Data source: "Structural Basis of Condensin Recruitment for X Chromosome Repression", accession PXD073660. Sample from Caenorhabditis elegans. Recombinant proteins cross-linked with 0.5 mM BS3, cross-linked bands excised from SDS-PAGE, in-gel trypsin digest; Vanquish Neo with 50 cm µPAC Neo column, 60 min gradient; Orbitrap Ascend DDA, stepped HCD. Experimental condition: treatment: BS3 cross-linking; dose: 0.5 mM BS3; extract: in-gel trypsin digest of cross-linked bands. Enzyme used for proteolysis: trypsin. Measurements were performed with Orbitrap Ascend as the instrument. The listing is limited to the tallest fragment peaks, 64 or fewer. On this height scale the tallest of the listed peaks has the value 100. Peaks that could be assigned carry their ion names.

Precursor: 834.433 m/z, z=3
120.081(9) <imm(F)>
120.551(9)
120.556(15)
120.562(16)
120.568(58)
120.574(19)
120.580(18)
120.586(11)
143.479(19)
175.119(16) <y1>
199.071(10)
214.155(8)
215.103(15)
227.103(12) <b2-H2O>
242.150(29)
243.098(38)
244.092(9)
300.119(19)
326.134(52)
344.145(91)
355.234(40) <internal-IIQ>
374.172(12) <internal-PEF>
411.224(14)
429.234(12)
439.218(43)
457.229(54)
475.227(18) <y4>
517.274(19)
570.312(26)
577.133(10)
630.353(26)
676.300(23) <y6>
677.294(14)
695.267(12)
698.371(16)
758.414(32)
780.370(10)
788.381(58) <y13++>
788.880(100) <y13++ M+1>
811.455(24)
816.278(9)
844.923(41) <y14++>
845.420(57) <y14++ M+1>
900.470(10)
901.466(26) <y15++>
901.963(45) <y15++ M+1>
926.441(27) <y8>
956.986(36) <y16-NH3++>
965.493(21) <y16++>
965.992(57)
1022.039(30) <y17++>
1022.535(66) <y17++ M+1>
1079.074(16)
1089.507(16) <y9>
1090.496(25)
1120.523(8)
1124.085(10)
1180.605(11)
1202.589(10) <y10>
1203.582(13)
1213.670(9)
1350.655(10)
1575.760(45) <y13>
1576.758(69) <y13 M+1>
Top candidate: [+28.0313]-TDTIIQLLPEFLYHLSNGNER, probability 0.90
Modified residues: dimethylation on the N-terminus; Formula: C113H177N29O35; Intensity explained: 46%; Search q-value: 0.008; Taxon: Caenorhabditis elegans